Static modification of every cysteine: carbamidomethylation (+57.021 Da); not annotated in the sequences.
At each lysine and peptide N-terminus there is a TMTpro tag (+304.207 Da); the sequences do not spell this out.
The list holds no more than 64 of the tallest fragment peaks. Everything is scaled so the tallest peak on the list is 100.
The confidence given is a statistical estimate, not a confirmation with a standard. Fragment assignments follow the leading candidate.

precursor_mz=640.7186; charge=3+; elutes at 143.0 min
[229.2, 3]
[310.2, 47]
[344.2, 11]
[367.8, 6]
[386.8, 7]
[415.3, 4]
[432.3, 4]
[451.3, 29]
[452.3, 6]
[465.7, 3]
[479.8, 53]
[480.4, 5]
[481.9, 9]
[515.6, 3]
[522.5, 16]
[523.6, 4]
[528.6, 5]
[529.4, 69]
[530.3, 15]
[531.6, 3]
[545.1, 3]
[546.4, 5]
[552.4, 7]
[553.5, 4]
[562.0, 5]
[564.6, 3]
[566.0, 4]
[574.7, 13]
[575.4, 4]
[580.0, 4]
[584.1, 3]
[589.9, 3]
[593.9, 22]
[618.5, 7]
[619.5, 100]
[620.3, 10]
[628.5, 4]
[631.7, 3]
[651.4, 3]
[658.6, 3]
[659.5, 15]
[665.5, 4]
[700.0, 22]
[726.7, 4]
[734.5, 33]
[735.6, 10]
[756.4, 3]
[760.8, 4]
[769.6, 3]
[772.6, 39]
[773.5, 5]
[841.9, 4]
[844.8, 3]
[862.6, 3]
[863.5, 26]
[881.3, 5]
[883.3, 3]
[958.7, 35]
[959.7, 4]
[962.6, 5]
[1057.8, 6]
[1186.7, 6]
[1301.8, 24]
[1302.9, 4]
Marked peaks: 451.3 = y1 +K, 522.5 = y2 +A, 619.5 = y3 +P, 310.2 = y3^2, 734.5 = y4 +D, 367.8 = y4^2, 863.5 = y5 +E, 432.3 = y5^2, 962.6 = y6 +V, 481.9 = y6^2, 574.7 = y7^2 +W, 546.4 = b2 +QI, 659.5 = b3 +I, 772.6 = b4 +L, 958.7 = b5 +W, 479.8 = b5^2, 1057.8 = b6 +V, 529.4 = b6^2, 1186.7 = b7 +E, 593.9 = b7^2, 1301.8 = b8 +D, 651.4 = b8^2, 700.0 = b9^2 +P, 452.3 = y1 iso1, 523.6 = y2 iso1, 620.3 = y3 iso1, 773.5 = b4 iso1, 959.7 = b5 iso1, 1302.9 = b8 iso1
Leading candidate: QIILWVEDPAK
Confidence in the match: near certain
Could also be: n/a
Formula: C78[13C]14H148N16[15N]4O23
Mass error: -2.0 ppm
Bond coverage: 9 of 10
Protein's organism: Homo sapiens

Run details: Source species: Homo sapiens. Proteome integral solubility alteration (PISA) thermal stability assays were used to find proteins whose thermostability changes with calcium, across human cell lysate, yeast lysate and mouse mitochondria. In these runs, HEK293T lysates treated with EGTA, calcium, magnesium or calcium plus magnesium were heated over a 42-62 °C gradient, and the soluble fractions were TMTpro-multiplexed and fractionated. HEK293T lysate mixed with EGTA, CaCl2, MgCl2 or both, heated 42-62 °C, soluble fraction collected; reduced, alkylated, SP3 cleanup, LysC/trypsin digestion, TMTpro labelling, fractionation; Orbitrap Eclipse LC-MS/MS. Sample details: strain: HEK293T; material: cell lysate, soluble fraction after heating; treatment: thermal gradient 42-62 °C (PISA); fraction: 2. Cleavage enzyme: trypsin. Instrument and fragmentation method: Orbitrap Eclipse, CID. Fragment m/z values are accurate only to about 0.5.